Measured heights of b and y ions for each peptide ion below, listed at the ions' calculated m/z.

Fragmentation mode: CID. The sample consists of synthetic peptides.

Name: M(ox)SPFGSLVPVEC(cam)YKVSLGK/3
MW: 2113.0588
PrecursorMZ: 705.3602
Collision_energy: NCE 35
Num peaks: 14
235.075 6 b2
479.196 1 b4
631.414 2 y6
640.339 16 y11++
689.874 8 y12++
746.416 5 y13++
789.932 6 y14++
818.442 16 y15++
835.402 2 b8
891.977 9 y16++
932.455 2 b9
940.503 100 y17++
984.484 4 b18++
1279.672 2 y11

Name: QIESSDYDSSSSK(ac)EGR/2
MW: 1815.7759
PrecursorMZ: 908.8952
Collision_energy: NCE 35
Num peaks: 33
361.183 24 y3
371.193 7 b3
440.212 3 y8++
458.225 3 b4
531.289 30 y4
545.257 3 b5
579.257 2 y10++
618.321 29 y5
636.771 5 y11++
660.284 11 b6
680.287 8 y12++
705.353 50 y6
723.803 5 y13++
728.807 1 b13++
788.324 23 y14++
792.385 59 y7
793.329 10 b14++
823.347 16 b7
844.866 20 y15++
879.417 100 y8
938.374 21 b8
994.444 98 y9
1025.406 7 b9
1112.438 8 b10
1157.507 65 y10
1199.470 5 b11
1272.534 45 y11
1286.502 7 b12
1359.566 30 y12
1446.598 34 y13
1456.607 4 b13
1575.641 32 y14
1585.650 11 b14

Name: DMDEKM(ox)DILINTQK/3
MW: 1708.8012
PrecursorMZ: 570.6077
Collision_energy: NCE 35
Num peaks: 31
245.635 1 y4++
247.075 5 b2
302.177 7 y5++
310.123 1 b5++
358.719 17 y6++
362.102 3 b3
376.219 5 y3
383.641 1 b6++
415.261 2 y7++
441.154 10 b7++
472.774 5 y8++
490.262 36 y4
491.144 14 b4
497.696 62 b8++
546.292 4 y9++
554.238 100 b9++
603.346 79 y5
610.781 28 b10++
619.239 2 b5
667.802 7 b11++
674.861 7 y11++
716.430 98 y6
718.326 9 b12++
732.374 50 y12++
766.275 4 b6
782.355 6 b13++
797.894 1 y13++
829.514 4 y7
881.302 17 b7
994.386 29 b8
1107.470 9 b9

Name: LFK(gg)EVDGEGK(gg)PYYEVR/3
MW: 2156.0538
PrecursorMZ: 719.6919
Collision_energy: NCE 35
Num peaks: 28
261.160 3 b2
274.187 6 y2
403.230 2 y3
413.708 22 y6++
503.298 10 b3
534.777 6 y7++
563.288 6 y8++
566.293 7 y4
627.809 1 y9++
632.340 6 b4
656.320 12 y10++
666.333 44 b10++
729.357 5 y5
731.409 5 b5
763.368 4 y12++
796.391 3 b12++
826.409 100 y6
827.889 41 y13++
846.436 8 b6
903.457 1 b7
942.444 7 b14++
948.958 17 y14++
991.978 3 b15++
1022.492 4 y15++
1032.500 6 b8
1089.521 3 b9
1125.569 2 y8
1331.659 7 b10

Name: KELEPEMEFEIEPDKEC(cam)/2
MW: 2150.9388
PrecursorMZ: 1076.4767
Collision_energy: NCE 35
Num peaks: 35
371.229 3 b3
436.186 14 y3
500.271 16 b4
551.213 4 y4
597.324 1 b5
631.784 4 b10++
648.266 78 y5
726.367 7 b6
777.308 18 y6
778.318 4 y12++
826.845 14 y13++
857.407 9 b7
858.887 5 b14++
890.392 16 y7
891.366 7 y14++
922.935 3 b15++
947.908 3 y15++
986.450 16 b8
987.456 38 b16++
1012.429 6 y16++
1019.435 13 y8
1133.518 13 b9
1166.503 22 y9
1262.561 22 b10
1295.546 12 y10
1375.645 47 b11
1426.587 13 y11
1504.688 100 b12
1555.629 2 y12
1601.740 1 b13
1652.682 91 y13
1716.767 16 b14
1781.724 9 y14
1844.862 3 b15
1894.808 8 y15

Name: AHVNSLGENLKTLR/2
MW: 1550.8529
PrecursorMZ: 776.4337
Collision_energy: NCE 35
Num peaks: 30
288.203 4 y2
308.172 28 b3
389.251 21 y3
404.701 2 b8++
422.215 7 b4
509.247 6 b5
517.346 16 y4
518.265 3 b10++
522.314 2 y9++
565.830 3 y10++
582.312 1 b11++
622.331 23 b6
630.430 12 y5
632.836 2 b12++
672.386 60 y12++
679.352 7 b7
740.915 38 y13++
744.473 51 y6
808.395 11 b8
873.515 14 y7
922.438 6 b9
930.537 100 y8
1035.522 16 b10
1043.621 34 y9
1130.653 32 y10
1163.617 14 b11
1244.696 74 y11
1264.664 1 b12
1343.764 40 y12
1377.749 8 b13

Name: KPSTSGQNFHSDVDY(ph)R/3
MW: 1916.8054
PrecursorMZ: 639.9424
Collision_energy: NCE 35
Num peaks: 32
209.578 2 y2++
226.155 5 b2
400.698 3 b8++
414.235 1 b4
417.655 1 y6++
418.149 88 y2
474.233 2 b9++
486.185 7 y7++
501.267 2 b5
533.176 4 y3
542.762 17 b10++
558.288 2 b6
559.719 3 y8++
586.278 10 b11++
616.740 4 y9++
632.244 8 y4
643.792 3 b12++
686.347 4 b7
693.326 3 b13++
709.280 3 y11++
747.271 8 y5
750.839 100 b14++
752.796 6 y12++
800.390 3 b8
803.320 8 y13++
834.303 25 y6
846.836 35 y14++
872.354 1 b15++
895.362 32 y15++
947.458 9 b9
971.362 7 y7
1118.430 1 y8

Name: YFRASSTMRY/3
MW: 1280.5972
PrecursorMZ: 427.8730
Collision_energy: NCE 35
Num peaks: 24
182.081 44 y1
234.124 2 b3++
235.115 4 y3++
269.642 6 b4++
285.639 21 y4++
311.139 24 b2
313.158 19 b5++
329.155 10 y5++
338.182 26 y2
356.674 8 b6++
407.198 5 b7++
408.189 3 y7++
467.240 5 b3
469.223 66 y3
486.240 77 y8++
538.277 7 b4
550.769 41 b9++
559.774 100 y9++
570.270 38 y4
625.309 21 b5
657.302 21 y5
712.341 11 b6
744.334 2 y6
813.389 3 b7

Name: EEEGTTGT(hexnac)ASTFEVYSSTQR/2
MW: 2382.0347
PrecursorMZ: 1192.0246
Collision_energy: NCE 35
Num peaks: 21
404.225 5 y3
491.257 17 y4
546.204 3 b5
578.289 68 y5
609.293 1 y10++
647.252 2 b6
741.353 100 y6
840.421 57 y7
969.464 46 y8
998.461 1 y17++
1062.982 2 y18++
1116.532 44 y9
1127.503 4 y19++
1217.580 28 y10
1304.612 84 y11
1375.649 50 y12
1543.628 1 b13
1642.697 1 b14
1679.776 2 y13
1736.797 4 y14
1837.845 3 y15

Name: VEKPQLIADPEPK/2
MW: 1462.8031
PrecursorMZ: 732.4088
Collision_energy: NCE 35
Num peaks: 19
244.166 17 y2
357.213 2 b3
470.261 81 y4
554.306 2 y10++
582.325 1 b5
585.288 4 y5
618.353 15 y11++
656.325 7 y6
682.875 2 y12++
695.409 3 b6
769.409 5 y7
808.493 6 b7
879.530 4 b8
882.493 2 y8
994.557 100 b9
1010.552 1 y9
1107.604 47 y10
1220.652 11 b11
1235.699 1 y11

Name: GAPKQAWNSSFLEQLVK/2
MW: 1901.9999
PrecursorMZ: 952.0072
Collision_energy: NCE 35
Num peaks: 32
354.214 2 b4
470.735 2 b9++
482.272 4 b5
487.324 4 y4
553.309 4 b6
616.366 3 y5
708.849 2 b13++
711.375 1 y12++
729.451 3 y6
739.389 4 b7
772.878 1 b14++
775.404 2 y13++
829.420 4 b15++
839.452 3 y14++
853.432 5 b8
876.519 4 y7
878.954 13 b16++
887.978 100 y15++
923.497 4 y16++
940.464 3 b9
963.551 4 y8
1027.496 1 b10
1050.583 8 y9
1164.626 12 y10
1174.564 2 b11
1287.648 3 b12
1350.705 15 y11
1416.691 4 b13
1421.742 14 y12
1544.749 2 b14
1549.801 9 y13
1657.833 1 b15

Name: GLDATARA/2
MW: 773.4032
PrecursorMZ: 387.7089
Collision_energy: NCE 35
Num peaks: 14
171.113 34 b2
246.156 5 y2
286.140 23 b3
302.656 5 y6++
317.193 27 y3
343.185 32 b7++
357.177 27 b4
359.198 1 y7++
418.241 42 y4
458.225 20 b5
489.278 28 y5
529.262 3 b6
604.305 100 y6
685.363 9 b7

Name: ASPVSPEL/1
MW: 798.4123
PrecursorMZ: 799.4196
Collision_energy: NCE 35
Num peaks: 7
355.198 1 b4
358.197 47 y3
442.230 13 b5
445.229 21 y4
539.282 2 b6
641.350 100 y6
668.325 11 b7